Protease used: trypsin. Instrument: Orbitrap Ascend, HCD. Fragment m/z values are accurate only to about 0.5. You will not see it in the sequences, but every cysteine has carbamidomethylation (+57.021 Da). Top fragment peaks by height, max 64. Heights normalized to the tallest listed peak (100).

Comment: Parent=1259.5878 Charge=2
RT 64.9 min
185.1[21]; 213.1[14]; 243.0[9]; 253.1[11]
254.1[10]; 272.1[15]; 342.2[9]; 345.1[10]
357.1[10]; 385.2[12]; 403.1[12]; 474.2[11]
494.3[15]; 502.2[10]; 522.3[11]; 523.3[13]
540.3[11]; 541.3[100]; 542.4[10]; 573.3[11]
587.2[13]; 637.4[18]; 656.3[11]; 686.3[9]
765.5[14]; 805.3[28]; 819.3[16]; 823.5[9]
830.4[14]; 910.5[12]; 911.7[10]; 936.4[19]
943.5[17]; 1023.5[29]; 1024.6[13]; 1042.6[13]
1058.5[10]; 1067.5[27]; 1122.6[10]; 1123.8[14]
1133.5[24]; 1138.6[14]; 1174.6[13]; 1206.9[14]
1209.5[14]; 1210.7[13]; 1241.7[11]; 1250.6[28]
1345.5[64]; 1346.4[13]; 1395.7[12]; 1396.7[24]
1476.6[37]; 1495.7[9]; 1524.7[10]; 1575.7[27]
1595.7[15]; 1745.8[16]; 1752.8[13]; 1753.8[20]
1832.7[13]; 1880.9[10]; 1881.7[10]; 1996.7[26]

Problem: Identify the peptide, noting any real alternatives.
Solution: VLECLASGIVMPDGSGIYDPCEK(+8)
Conf.: 99%

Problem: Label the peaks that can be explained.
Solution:
a2 185.1
b2 213.1
b3 342.2
a4 474.2
b4 502.2
y4-18 523.3
y4 541.3
y4 isotope 542.4
a5 587.2
y5 656.3
b6 686.3
y6 819.3
b8 830.4
b9 943.5
b10 1042.6
y9-18 1058.5
y10 1133.5
prec-18^2+ 1250.6
y12 1345.5
y12 isotope 1346.4
y13 1476.6
y14 1575.7
y16 1745.8
y17 1832.7